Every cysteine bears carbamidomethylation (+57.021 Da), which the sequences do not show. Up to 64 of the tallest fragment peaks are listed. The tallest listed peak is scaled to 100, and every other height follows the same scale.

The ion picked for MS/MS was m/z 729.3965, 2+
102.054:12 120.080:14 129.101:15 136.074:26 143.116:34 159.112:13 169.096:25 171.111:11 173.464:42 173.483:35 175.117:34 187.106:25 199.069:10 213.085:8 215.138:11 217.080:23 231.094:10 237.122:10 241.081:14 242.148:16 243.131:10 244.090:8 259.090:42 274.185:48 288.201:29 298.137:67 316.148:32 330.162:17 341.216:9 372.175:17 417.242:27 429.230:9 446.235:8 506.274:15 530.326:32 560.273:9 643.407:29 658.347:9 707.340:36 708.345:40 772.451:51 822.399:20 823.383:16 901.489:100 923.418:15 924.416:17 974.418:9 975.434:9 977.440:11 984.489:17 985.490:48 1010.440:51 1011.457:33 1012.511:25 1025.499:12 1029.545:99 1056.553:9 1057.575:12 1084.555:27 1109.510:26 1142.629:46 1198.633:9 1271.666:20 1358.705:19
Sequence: VSELQEELLELR, 0.99
Calculated mass: 1456.7773 Da
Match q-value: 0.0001
Source protein: Kinectin-like isoform X2 (ROHU_037299, A0A498LSE6)
Location: 865-876
Organism: Labeo rohita
Measured neutral mass: 1456.778 Da
Residues the ladder does not order: none
Ions assigned:
- y1, 175.117
- y2, 288.201
- y3, 417.242
- y4, 530.326
- y5, 643.407
- y6, 772.451
- y7, 901.489
- y8, 1029.545
- y9, 1142.629
- y10, 1271.666
- y11, 1358.705
- b2, 187.106
- b3, 316.148
- b4, 429.230
- y8-H2O(2+), 506.274
- b2-H2O, 169.096
- b3-H2O, 298.137
- a2, 159.112
- internal-SE-H2O, 199.069
- internal-EL-CO, 215.138
- internal-SE, 217.080
- internal-EE-CO, 231.094
- internal-EE-H2O, 241.081
- internal-LQ, 242.148
- internal-EL, 243.131
- internal-EE, 259.090
- internal-SEL, 330.162
- internal-EEL, 372.175
- Imm-E, 102.054
Probable second peptide in the scan: GILGYTEDQVVSTDFNGDVR/3 at m/z 729.02, with b2 171.111, y2 274.185, b4 341.216, y4 446.235, y5 560.273, y6 707.340, y8 923.418, y9 1010.440, y10 1109.510

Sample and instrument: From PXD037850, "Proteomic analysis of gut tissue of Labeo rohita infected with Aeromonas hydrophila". Sample from Labeo rohita. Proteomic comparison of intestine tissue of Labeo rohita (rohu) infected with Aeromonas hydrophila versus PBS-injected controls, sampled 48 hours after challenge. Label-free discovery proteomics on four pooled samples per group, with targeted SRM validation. Sample conditions: material: intestine tissue; treatment: vehicle (PBS injection); time: 48 hours post infection. The proteins underwent trypsin digestion. Acquired on Orbitrap Fusion with HCD.